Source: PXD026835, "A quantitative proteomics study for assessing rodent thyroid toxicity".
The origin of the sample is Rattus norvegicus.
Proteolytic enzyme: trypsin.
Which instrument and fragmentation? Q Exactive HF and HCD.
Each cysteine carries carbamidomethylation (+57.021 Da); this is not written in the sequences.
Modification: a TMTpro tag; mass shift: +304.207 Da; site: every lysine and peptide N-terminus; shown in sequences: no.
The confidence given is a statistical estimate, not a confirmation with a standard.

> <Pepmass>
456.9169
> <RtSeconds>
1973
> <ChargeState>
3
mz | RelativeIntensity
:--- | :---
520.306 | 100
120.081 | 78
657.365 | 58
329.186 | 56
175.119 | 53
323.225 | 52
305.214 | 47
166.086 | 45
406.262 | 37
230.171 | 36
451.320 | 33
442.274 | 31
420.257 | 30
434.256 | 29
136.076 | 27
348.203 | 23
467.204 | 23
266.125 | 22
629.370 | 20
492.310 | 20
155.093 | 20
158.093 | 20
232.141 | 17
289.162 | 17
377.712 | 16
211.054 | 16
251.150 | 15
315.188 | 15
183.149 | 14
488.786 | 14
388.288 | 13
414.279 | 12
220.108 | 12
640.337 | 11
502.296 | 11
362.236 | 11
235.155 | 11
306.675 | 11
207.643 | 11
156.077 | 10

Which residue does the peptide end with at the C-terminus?
Residue: phenylalanine (F).

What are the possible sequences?
TNHPLHQAF, firm

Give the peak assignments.
  120.081 Imm-F
  166.086 y(1)
  251.150 int(LH)
  266.125 int(HQ)
  305.214 tag ion
  329.186 b(3)^2
  348.203 int(HPL)
  377.712 b(4)^2
  406.262 b(1)
  434.256 b(5)^2
  492.310 a(2)
  502.296 b(2)-H2O
  520.306 b(2)
  629.370 a(3)
  640.337 b(3)-NH3
  657.365 b(3)

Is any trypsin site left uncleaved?
None present.